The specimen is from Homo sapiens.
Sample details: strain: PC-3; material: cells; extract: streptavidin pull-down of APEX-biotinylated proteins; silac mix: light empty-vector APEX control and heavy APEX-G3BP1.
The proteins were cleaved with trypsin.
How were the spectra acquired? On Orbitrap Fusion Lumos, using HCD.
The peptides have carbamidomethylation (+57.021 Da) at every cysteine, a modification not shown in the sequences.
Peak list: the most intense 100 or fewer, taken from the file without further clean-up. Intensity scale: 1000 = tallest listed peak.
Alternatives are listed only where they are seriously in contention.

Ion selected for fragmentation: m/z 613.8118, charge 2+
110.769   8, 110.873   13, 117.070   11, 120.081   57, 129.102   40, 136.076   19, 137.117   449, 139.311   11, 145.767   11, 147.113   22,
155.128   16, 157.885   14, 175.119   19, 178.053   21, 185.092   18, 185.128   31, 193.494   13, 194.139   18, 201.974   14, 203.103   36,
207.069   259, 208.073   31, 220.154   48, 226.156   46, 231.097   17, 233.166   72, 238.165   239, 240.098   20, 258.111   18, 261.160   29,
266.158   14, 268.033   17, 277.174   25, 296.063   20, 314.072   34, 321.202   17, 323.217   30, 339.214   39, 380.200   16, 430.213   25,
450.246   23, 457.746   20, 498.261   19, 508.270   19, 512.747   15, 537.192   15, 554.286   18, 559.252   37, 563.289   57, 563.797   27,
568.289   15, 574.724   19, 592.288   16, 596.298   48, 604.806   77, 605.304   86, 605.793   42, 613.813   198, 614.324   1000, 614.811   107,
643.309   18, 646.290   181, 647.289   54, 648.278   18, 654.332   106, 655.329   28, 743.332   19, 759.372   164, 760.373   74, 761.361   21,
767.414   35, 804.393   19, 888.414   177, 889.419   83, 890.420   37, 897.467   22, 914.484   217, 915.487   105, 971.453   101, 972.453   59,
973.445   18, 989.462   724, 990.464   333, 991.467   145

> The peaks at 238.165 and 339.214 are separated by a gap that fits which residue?
The gap equals 101.049 and corresponds to threonine (T), which has a residue mass of 101.048.

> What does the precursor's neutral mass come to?
The neutral mass is 1225.609 Da, from (m/z − 1.00728) × 2.

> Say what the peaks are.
{"185.128": "y1", "430.213": "y3", "559.252": "y4", "646.290": "y5", "759.372": "y6", "888.414": "y7", "989.462": "y8", "563.289": "y9^2", "238.165": "b2", "339.214": "b3", "971.453": "y8-H2O", "554.286": "y9-H2O^2", "220.154": "b2-H2O", "321.202": "b3-H2O", "450.246": "b4-H2O", "512.747": "b9-H2O^2", "604.806": "precursor-H2O^2", "605.304": "precursor-NH3^2", "613.813": "precursor^2", "203.103": "int TE-CO", "231.097": "int TE", "647.289": "y5 M+1", "760.373": "y6 M+1", "889.419": "y7 M+1", "890.420": "y7 M+2", "972.453": "y8-H2O M+1", "990.464": "y8 M+1", "991.467": "y8 M+2"}

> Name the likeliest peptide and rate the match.
TK[+8.0142]TEISEMNR[+10.0083]
How sure: 99%